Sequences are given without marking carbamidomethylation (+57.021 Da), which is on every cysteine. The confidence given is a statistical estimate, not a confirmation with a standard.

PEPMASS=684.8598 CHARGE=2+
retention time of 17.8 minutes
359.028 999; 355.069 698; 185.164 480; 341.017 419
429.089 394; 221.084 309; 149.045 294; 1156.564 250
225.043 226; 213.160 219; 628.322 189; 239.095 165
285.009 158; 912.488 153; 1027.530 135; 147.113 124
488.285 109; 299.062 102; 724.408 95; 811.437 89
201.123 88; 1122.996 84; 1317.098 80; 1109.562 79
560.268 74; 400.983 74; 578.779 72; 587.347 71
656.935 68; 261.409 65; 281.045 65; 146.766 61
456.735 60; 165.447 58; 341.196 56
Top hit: IVEDTSHVNNIK
Reliability: confident, 99%
Also possible: none
Modified residues: none
Calculated monoisotopic mass: 1367.7045 Da
Explained intensity: 30%
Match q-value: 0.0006
Precursor neutral mass: 1367.705 Da
Order taken from the database: N9-I11
Peak annotations: {"185.164": "a2", "1156.564": "y10", "213.160": "b2", "628.322": "y11 2+", "912.488": "y8", "1027.530": "y9", "147.113": "y1", "488.285": "y4", "724.408": "y6", "811.437": "y7", "578.779": "y10 2+", "587.347": "y5"}

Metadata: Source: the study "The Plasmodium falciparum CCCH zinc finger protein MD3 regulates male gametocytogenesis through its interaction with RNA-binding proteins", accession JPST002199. Cleavage enzyme: trypsin. The spectra were recorded with HCD fragmentation.